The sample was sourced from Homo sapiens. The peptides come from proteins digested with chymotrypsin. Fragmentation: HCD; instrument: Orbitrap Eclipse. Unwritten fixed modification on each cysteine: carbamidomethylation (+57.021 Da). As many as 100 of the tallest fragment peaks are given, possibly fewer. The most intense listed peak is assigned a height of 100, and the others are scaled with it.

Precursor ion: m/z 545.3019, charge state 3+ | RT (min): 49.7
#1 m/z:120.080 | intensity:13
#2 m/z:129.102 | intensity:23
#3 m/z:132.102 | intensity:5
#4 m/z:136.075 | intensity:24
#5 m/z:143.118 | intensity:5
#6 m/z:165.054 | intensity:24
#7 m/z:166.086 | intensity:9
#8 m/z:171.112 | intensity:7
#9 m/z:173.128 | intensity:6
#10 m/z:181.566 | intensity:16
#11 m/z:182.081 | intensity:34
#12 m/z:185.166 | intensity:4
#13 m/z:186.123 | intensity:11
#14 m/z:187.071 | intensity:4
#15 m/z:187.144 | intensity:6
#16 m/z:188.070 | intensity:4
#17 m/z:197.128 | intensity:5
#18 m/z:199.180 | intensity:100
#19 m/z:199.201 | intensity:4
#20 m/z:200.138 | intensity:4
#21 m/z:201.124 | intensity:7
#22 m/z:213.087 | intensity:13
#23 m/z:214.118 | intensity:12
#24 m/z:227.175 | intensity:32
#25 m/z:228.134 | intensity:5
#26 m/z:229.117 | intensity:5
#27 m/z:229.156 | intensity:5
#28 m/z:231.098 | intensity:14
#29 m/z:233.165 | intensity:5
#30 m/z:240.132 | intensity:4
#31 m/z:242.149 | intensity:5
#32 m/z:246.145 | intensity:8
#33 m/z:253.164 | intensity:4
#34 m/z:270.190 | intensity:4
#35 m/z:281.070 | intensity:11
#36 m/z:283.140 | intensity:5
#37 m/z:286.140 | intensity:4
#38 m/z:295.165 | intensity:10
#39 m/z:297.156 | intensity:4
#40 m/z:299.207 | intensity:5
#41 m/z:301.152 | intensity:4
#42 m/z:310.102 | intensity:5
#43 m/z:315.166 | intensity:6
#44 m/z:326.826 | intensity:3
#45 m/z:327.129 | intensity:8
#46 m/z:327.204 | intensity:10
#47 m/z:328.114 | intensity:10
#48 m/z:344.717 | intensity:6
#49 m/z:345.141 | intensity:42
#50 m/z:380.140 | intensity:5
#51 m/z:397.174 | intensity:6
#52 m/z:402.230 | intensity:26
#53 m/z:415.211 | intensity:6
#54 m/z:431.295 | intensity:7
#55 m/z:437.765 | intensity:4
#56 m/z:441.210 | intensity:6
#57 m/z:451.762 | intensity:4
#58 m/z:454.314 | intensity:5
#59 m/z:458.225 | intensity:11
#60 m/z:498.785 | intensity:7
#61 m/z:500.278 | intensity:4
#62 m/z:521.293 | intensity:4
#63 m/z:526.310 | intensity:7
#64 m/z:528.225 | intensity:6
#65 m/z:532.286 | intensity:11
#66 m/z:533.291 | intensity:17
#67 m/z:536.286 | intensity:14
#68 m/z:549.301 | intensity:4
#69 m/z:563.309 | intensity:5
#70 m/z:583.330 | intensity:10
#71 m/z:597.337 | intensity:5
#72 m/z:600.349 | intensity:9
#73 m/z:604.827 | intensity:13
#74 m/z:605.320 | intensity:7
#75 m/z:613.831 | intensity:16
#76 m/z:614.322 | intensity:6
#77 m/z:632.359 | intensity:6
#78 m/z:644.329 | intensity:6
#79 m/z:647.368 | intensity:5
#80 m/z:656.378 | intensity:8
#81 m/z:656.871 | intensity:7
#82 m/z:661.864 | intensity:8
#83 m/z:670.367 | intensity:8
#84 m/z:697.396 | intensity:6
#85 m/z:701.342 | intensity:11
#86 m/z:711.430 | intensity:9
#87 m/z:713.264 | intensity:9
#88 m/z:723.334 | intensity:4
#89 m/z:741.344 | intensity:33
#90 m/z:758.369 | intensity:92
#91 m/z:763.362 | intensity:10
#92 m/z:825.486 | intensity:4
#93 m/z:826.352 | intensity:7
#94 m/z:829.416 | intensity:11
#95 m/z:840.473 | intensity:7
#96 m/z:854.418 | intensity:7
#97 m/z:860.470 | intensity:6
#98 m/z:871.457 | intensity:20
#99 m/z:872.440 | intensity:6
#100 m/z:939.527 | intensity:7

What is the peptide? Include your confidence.
LRQQGKEVGETLLY
How sure: almost certain
Runners-up: n/a

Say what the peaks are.
136.075 (immonium Y) | 182.081 (y1) | 253.164 (b2-NH3) | 270.190 (b2) | 295.165 (y2) | 498.785 (b9²⁺) | 526.310 (b4) | 563.309 (b10²⁺) | 583.330 (b5) | 604.827 (b11-H2O²⁺) | 605.320 (b11-NH3²⁺) | 613.831 (b11²⁺) | 661.864 (b12-NH3²⁺) | 670.367 (b12²⁺) | 711.430 (b6) | 840.473 (b7) | 939.527 (b8)

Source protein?
NADPH--cytochrome P450 reductase (POR, P16435), residues 550 to 563.

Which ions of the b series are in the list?
b2, b4, b5, b6, b7, b8, b9, b10, b11 and b12.

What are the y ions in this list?
y1 and y2.

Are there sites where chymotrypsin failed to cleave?
The number of missed sites is 3: after L1, L12 and L13.